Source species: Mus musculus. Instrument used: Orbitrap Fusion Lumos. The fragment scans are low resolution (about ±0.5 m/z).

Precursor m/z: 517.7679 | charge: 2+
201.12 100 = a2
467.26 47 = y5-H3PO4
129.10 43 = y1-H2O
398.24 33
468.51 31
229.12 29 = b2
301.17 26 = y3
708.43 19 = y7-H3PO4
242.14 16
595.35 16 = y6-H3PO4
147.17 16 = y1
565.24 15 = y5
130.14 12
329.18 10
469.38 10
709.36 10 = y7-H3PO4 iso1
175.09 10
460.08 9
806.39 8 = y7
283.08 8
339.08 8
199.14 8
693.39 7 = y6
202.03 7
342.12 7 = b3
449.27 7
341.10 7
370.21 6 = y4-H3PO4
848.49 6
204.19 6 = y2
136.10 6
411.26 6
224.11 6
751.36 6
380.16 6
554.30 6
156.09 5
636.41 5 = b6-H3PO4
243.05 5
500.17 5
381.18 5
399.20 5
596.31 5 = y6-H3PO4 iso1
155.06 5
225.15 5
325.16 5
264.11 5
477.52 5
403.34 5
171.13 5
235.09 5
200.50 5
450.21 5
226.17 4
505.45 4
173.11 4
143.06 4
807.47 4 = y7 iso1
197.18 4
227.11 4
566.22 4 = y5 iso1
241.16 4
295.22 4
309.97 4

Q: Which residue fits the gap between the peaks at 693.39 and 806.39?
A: The residue mass of leucine or isoleucine (L/I) is 113.08, which matches the gap of 113.00.

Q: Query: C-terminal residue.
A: Lysine (K).

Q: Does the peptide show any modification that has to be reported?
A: Yes. To report: phosphorylation on S6.

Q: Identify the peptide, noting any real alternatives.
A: DILKPS[Phospho]PGK
Confidence: 99%

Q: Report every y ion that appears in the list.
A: y1, y2, y3, y5, y6 and y7.

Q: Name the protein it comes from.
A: Sodium- and chloride-dependent taurine transporter (Slc6a6, O35316), residues 16 to 24.

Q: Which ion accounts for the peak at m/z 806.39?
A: You are looking at y7 at m/z 806.39, which corresponds to the last 7 residues (LKPSPGK), charge 1+.

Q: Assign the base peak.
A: m/z 201.12 is a2: the first 2 residues (DI), charge 1+, minus CO.